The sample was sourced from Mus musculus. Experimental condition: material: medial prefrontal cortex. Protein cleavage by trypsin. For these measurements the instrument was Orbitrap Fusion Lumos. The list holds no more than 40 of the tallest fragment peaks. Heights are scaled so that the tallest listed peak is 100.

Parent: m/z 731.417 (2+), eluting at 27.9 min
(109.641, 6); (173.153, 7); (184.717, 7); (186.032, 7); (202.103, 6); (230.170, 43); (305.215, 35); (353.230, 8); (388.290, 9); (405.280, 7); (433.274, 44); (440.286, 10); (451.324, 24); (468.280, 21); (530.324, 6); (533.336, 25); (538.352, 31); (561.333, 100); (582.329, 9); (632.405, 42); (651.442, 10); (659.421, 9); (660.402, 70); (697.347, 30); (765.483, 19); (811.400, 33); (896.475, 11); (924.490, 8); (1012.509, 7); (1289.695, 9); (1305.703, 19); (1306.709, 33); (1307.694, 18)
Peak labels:
- cleaved tag, 305.22
- a1, 440.29
- y1, 451.32
- b1, 468.28
- y2, 538.35
- b2, 582.33
- y3, 651.44
- b3, 697.35
- y4, 765.48
- b4, 811.40
- b5, 924.49
Best match: (+304.21)-YNDNLSK(+304.21) (almost certain)
Modified residues: a TMTpro tag on the N-terminus and a TMTpro tag on K7
Formula: C52[13C]14H106N12[15N]4O20
Monoisotopic mass: 1460.8120 Da
Bond coverage: 6 of 6
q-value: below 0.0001
Protein: Citron Rho-interacting kinase (Cit, P49025)
Protein positions: 1741-1747
Taxon: Mus musculus
Neutral mass: 1460.819 Da
Residues whose order the peaks leave open: none